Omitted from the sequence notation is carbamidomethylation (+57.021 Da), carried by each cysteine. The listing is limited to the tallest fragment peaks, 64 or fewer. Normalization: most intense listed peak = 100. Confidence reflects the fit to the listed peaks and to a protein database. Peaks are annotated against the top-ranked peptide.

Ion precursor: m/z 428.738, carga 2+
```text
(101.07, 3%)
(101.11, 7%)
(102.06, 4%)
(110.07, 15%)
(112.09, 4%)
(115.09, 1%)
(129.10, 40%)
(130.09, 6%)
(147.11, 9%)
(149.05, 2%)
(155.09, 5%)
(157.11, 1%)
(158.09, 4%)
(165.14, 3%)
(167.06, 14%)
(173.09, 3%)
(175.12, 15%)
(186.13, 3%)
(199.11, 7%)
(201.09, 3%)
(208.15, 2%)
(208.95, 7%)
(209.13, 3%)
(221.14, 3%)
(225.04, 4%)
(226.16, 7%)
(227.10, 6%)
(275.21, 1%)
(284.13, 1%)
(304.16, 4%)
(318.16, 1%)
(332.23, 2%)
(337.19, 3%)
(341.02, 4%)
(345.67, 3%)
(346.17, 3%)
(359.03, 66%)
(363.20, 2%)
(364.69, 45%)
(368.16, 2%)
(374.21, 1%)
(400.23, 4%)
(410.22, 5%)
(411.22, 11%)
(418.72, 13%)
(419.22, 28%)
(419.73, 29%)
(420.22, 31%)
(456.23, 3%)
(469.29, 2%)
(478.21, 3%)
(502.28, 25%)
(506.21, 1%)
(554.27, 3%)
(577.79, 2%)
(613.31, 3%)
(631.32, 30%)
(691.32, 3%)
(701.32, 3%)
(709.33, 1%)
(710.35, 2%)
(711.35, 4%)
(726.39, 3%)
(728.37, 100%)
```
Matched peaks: 175.12 is y1 +R; 374.21 is y3 +QA; 502.28 is y5 +GA; 631.32 is y6 +E; 728.37 is y7 +P; 364.69 is y7^2+; 226.16 is b2 +KP; 157.11 is y1-H2O; 158.09 is y1-NH3; 613.31 is y6-H2O; 711.35 is y7-NH3; 208.15 is b2-H2O; 209.13 is b2-NH3; 337.19 is b3-H2O; 101.11 is a1; 420.22 is p-NH3^2+; 199.11 is internal PE-CO; 227.10 is internal PE; 101.07 is Imm-Q; 102.06 is Imm-E; 112.09 is Imm-R-NH3
Candidates: {"KPEGAQAR": 0.99}
Modifications: none
Molecular formula: C35H61N13O12
Share of listed intensity explained: 49%
Protein's organism: Homo sapiens
Neutral mass: 855.461 Da
Order not shown by the fragments: G4-A5, Q6-A7

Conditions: The sample was sourced from Homo sapiens. Experimental condition: material: cell line; clinical group: cervical cancer; strain: ME180. Proteins were cut into peptides with trypsin. Fragmentation used: HCD.